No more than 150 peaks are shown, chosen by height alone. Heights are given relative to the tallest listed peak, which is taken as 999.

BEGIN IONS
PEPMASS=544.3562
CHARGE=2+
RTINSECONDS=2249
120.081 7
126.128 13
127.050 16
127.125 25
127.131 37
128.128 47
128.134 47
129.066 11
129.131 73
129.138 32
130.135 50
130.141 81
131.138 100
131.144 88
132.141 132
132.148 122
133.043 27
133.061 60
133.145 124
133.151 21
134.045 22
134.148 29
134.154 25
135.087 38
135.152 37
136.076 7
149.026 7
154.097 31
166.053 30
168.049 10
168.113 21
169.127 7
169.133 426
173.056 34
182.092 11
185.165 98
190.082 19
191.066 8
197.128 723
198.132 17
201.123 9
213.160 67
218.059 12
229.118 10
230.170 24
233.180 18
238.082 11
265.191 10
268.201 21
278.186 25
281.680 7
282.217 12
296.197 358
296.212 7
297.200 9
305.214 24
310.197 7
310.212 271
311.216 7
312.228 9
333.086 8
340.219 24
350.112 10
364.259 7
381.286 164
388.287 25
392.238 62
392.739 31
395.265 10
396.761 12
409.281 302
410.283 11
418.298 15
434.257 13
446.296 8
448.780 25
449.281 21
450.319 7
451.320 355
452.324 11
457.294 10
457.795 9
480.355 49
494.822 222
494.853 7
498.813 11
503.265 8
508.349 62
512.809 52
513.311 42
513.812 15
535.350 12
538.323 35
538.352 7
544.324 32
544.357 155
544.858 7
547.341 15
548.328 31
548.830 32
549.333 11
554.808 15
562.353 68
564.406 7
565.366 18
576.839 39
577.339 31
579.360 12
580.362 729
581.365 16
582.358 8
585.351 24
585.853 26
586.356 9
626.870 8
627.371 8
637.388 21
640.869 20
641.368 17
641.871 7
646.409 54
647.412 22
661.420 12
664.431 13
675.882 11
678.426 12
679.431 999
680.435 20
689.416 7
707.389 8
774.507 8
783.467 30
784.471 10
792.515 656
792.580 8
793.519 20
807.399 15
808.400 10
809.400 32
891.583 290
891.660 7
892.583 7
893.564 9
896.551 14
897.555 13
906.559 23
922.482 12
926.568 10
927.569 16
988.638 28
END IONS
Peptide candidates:
- VPVIVEK[+304.2071] | 99%
Molecular formula: C45[13C]7H91N9[15N]2O13; Mass error: +0.5 ppm; Explained intensity: 82%; Backbone bonds with an ion: 6 of 6; Observed mass: 1086.698 Da; Residues the ladder does not order: none
Fragment annotation: {"126.128": "reporter ion", "127.125": "reporter ion", "127.131": "reporter ion", "128.128": "reporter ion", "128.134": "reporter ion", "129.131": "reporter ion", "129.138": "reporter ion", "130.135": "reporter ion", "130.141": "reporter ion", "131.138": "reporter ion", "131.144": "reporter ion", "132.141": "reporter ion", "132.148": "reporter ion", "133.145": "reporter ion", "133.151": "reporter ion", "134.148": "reporter ion", "134.154": "reporter ion", "135.152": "reporter ion", "169.133": "a2", "185.165": "VI-CO internal", "197.128": "b2", "198.132": "b2 M+1", "201.123": "VE-CO internal", "213.160": "VI internal", "229.118": "VE internal", "268.201": "a3", "278.186": "b3-H2O", "296.197": "b3", "297.200": "b3 M+1", "305.214": "intact tag", "310.212": "PVI internal", "311.216": "PVI internal M+1", "312.228": "VIV internal", "381.286": "a4", "396.761": "y4 2+", "409.281": "b4", "410.283": "b4 M+1", "446.296": "y5 2+", "451.320": "y1", "452.324": "y1 M+1", "480.355": "a5", "494.822": "y6 2+", "508.349": "b5", "535.350": "parent-H2O 2+", "538.323": "PVIVE internal", "544.357": "parent 2+", "544.858": "parent 2+ M+1", "562.353": "y2-H2O", "580.362": "y2", "581.365": "y2 M+1", "637.388": "b6", "661.420": "y3-H2O", "679.431": "y3", "680.435": "y3 M+1", "774.507": "y4-H2O", "792.515": "y4", "793.519": "y4 M+1", "891.583": "y5", "892.583": "y5 M+1", "988.638": "y6"}

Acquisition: The specimen is from Mus musculus. The sample: extract: streptavidin-enriched biotinylated proteins; fraction: fraction 4. Cleavage enzyme: trypsin. Method used for fragmentation: HCD.